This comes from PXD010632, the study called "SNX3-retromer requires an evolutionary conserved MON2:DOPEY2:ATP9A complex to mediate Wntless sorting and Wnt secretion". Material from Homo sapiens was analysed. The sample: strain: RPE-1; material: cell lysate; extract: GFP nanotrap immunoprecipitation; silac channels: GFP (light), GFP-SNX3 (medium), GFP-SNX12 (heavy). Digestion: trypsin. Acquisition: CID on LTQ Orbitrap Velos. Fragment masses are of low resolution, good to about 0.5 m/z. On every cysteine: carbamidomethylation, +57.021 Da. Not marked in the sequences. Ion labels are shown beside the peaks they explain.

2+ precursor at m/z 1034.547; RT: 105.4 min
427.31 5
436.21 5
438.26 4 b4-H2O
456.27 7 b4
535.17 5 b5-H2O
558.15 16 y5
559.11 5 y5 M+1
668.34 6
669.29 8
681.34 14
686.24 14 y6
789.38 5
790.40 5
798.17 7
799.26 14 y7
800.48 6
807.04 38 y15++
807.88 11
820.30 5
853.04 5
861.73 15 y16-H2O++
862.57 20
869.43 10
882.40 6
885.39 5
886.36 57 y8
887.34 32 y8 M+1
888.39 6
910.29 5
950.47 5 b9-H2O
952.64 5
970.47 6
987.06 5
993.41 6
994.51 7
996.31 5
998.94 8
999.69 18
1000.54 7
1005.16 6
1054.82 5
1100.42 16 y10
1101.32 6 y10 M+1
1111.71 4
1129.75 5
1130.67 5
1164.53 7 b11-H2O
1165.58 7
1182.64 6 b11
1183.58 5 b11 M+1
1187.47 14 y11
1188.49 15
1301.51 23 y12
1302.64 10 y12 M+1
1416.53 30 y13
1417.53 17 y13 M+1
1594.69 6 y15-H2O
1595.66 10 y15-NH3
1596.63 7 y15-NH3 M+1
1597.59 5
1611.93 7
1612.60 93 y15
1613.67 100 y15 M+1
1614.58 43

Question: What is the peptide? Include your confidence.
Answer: LTLQPVDNSTISLQMGTNK(+8)
How sure: 99%